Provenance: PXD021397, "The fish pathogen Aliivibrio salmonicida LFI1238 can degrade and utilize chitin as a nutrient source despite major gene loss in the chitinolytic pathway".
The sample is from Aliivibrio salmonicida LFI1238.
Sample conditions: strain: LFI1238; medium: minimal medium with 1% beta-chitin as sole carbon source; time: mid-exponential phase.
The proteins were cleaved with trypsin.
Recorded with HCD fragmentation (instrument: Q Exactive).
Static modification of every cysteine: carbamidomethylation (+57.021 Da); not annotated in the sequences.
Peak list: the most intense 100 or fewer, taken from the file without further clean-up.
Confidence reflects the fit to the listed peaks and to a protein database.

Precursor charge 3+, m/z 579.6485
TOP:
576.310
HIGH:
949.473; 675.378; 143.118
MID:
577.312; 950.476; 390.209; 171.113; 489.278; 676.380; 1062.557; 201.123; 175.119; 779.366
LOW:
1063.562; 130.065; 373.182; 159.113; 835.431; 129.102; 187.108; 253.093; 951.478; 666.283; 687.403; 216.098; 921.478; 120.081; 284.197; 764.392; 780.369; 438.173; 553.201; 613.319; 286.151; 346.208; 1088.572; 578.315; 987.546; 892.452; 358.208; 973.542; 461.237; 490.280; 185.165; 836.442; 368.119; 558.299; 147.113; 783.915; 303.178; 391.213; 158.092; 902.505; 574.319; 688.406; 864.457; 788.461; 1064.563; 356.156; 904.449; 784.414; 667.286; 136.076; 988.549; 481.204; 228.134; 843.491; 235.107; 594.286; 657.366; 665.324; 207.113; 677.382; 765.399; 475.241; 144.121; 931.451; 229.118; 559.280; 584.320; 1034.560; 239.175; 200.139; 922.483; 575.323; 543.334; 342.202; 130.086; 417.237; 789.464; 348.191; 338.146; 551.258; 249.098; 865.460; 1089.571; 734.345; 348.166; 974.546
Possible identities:
1) AVILDHDANIVSVSQR: confident
Calculated monoisotopic mass: 1735.9217 Da | Mass error: +1.1 ppm | Intensity explained: 79% | Backbone bonds with an ion: 13 of 15 | Protein: Glycerol kinase (glpK, B6ER09) | Location: 19-34 | Organism: Aliivibrio salmonicida
Peak labels:
ion	m/z
a2	143.118
a2 iso1	144.121
y1-NH3	158.092
int. VS-CO	159.113
b2	171.113
y1	175.119
int. VS	187.108
int. NI-CO	200.139
int. LD-CO	201.123
int. SQ	216.098
int. NI	228.134
int. LD	229.118
int. DH	253.093
b3	284.197
y2-NH3	286.151
y2	303.178
int. ILD	342.202
int. DHD	368.119
y3-NH3	373.182
y3	390.209
y3 iso1	391.213
int. HDAN	438.173
b9²⁺	475.241
int. LDHD	481.204
y4	489.278
y4 iso1	490.280
y5-H2O	558.299
y5-NH3	559.280
y5	576.310
y5 iso1	577.312
y5 iso2	578.315
y11²⁺	613.319
y6-H2O	657.366
y6	675.378
y6 iso1	676.380
y6 iso2	677.382
b7	764.392
b7 iso1	765.399
y14²⁺	783.915
y14²⁺ iso1	784.414
y7	788.461
y7 iso1	789.464
b8	835.431
b8 iso1	836.442
y8	902.505
a9	921.478
a9 iso1	922.483
b9	949.473
b9 iso1	950.476
b9 iso2	951.478
y9	973.542
y9 iso1	974.546
a10	1034.560
b10	1062.557
b10 iso1	1063.562
b10 iso2	1064.563
y10	1088.572
y10 iso1	1089.571